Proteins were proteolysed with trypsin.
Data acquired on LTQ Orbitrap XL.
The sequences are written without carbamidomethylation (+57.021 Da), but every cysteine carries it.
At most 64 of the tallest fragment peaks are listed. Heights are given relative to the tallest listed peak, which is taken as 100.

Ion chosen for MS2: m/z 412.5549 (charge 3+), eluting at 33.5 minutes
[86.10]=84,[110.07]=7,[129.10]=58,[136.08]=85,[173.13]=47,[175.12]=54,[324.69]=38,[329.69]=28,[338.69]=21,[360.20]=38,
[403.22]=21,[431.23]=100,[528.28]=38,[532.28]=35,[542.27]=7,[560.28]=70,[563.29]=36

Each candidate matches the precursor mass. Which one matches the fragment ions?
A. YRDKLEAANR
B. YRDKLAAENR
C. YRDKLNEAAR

YRDKLEAANR, option A.

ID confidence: 0.99
Peaks accounted for: immonium L/I = 86.10; immonium Y = 136.08; y1 = 175.12; b5-H2O++ = 329.69; b5++ = 338.69; y3 = 360.20; y4 = 431.23; y9-NH3++ = 528.28; y5-H2O = 542.27; y5 = 560.28; b4 = 563.29